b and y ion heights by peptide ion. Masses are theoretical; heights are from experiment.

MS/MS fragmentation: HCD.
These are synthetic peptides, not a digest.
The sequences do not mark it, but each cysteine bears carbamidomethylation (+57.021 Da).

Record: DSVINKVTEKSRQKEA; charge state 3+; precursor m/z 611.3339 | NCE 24
203.066	15 b2
219.098	6 y2
302.135	17 b3
415.219	6 b4
423.743	8 y7++
538.788	11 y9++
588.323	18 y10++
652.370	11 y11++
709.392	65 y12++
718.384	7 y6
765.934	100 y13++
807.452	25 b14++
815.468	45 y14++

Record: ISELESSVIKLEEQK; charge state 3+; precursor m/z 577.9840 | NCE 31
147.113	20 y1
201.123	51 b2
275.171	10 y2
330.166	13 b3
387.721	3 y6++
404.214	4 y3
533.257	8 y4
537.314	6 y9++
580.830	23 y10++
645.351	40 y11++
646.341	14 y5
701.893	46 y12++
766.414	59 y13++
774.436	13 y6
809.930	100 y14++
887.520	16 y7
986.588	5 y8
1073.620	7 y9
1160.652	13 y10
1289.695	4 y11

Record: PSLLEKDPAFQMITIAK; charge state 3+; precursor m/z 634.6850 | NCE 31
147.113	40 y1
185.092	89 b2
218.150	54 y2
298.176	64 b3
331.234	27 y3
338.707	4 y6++
392.216	31 b7++
402.736	6 y7++
411.260	31 b4
432.282	61 y4
440.742	18 b8++
476.261	62 b9++
476.270	62 y8++
540.303	28 b5
545.366	51 y5
549.795	38 b10++
560.315	57 y10++
613.824	45 b11++
617.829	6 y11++
668.398	16 b6
676.406	100 y6
679.345	17 b12++
681.876	30 y12++
735.887	5 b13++
746.397	40 y13++
783.425	49 b7
786.411	16 b14++
802.939	43 y14++
804.465	83 y7
859.482	56 y15++
902.997	76 y16++
951.515	96 b9
951.533	96 y8
1022.570	10 y9
1098.583	15 b10
1119.623	60 y10
1226.642	6 b11
1234.650	21 y11
1362.745	4 y12